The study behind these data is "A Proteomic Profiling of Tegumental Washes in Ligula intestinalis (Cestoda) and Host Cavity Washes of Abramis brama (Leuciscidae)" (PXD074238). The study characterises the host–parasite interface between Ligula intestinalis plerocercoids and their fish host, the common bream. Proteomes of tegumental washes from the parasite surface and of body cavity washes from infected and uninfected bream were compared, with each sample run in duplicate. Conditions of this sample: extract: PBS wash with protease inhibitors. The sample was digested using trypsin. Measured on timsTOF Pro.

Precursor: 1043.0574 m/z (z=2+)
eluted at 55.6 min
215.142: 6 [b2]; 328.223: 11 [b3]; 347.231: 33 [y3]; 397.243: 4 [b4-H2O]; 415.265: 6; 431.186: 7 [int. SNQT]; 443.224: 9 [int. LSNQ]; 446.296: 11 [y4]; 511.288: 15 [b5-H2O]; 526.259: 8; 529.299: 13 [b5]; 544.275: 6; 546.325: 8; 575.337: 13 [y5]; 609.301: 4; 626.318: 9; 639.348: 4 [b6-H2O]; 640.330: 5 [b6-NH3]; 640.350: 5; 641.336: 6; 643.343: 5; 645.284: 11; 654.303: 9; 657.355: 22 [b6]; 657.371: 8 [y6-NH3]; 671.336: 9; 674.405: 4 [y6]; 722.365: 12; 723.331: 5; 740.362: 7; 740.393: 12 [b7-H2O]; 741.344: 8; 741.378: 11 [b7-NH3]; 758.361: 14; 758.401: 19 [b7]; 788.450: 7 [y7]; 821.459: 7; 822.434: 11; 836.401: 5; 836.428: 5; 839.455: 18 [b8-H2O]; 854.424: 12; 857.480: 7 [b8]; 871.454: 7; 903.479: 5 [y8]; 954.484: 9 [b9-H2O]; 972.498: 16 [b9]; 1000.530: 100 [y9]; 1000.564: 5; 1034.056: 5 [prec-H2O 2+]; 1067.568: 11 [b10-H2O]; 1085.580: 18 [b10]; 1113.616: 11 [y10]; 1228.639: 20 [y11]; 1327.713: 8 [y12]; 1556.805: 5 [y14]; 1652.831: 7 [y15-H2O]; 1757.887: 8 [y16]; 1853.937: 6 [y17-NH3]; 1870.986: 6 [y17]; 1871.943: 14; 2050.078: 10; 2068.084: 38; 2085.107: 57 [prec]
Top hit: TILSNQTVDIPDNVT(fo)VSLK
Confidence: 0.90
Intensity explained: 68% | Cleavages seen: 14 of 18 | Precursor neutral mass: 2084.100 Da | Residues the ladder does not order: T1-I2, S4-N5, S17-K19